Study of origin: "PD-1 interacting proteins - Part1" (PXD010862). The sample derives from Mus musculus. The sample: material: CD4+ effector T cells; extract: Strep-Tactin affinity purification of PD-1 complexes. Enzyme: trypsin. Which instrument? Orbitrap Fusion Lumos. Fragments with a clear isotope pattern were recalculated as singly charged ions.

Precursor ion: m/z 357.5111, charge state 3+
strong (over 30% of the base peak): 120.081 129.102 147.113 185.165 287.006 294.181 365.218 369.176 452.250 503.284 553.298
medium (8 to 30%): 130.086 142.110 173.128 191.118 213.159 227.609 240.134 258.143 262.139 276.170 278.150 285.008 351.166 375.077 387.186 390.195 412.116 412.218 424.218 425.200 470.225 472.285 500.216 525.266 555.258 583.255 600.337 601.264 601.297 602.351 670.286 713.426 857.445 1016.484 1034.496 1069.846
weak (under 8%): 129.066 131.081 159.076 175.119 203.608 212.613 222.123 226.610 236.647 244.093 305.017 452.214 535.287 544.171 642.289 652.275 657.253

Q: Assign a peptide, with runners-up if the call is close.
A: EKEMTSAFK
Match confidence: confident

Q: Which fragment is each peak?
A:
452.250	y4
294.181	y2
369.176	b3-18
147.113	y1
129.102	y1-18
365.218	y3
553.298	y5
120.081	Imm-F
500.216	b4-18
240.134	b2-18
130.086	y1-17
387.186	b3
258.143	b2
601.264	b5-18
276.170	y2-18
159.076	int(SA)
535.287	y5-18
131.081	int(SA-28)

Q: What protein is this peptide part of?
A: Methylcrotonoyl-CoA carboxylase subunit alpha, mitochondrial (Mccc1, Q99MR8), residues 515 to 523.